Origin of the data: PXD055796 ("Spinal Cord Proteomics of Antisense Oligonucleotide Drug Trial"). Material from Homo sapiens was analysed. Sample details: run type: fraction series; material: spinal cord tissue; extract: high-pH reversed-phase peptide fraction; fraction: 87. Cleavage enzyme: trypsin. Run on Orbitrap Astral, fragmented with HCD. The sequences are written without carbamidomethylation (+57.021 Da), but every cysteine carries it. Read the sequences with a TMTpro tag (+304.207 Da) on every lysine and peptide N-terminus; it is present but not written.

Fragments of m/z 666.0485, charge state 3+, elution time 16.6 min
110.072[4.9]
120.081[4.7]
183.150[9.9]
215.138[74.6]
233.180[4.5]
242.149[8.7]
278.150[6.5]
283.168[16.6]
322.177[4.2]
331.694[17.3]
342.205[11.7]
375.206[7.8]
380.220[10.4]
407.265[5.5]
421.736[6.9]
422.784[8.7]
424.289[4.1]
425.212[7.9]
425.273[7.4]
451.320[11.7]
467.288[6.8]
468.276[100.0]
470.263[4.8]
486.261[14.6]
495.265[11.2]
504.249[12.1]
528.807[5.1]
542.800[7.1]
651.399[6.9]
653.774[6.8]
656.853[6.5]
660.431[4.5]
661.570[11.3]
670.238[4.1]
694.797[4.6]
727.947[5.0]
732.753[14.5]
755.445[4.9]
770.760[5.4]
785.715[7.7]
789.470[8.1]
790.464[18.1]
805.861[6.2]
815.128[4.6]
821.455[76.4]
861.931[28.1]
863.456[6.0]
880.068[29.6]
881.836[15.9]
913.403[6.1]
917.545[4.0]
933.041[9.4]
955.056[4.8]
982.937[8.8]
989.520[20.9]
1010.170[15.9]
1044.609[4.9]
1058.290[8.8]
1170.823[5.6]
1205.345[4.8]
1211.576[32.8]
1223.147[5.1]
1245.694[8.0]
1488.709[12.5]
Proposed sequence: YPPPTELLDLQPLPV - 85%
Modified residues: only the fixed ones | Calculated mass: 1995.1253 Da | Precursor mass error: -0.8 ppm | Bond coverage: 4 of 14 | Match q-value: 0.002 | Source protein: U5 small nuclear ribonucleoprotein 200 kDa helicase (SNRNP200, O75643) | Location: 1295-1309 | Cleavage: one end was not made by the enzyme
Assignments:
y2 +PV: 215.138
y4 +PL: 425.273
b1 +Y: 468.276
b6: 989.520
y4-18: 407.265
internal LLD: 342.205
internal LDLQ: 470.263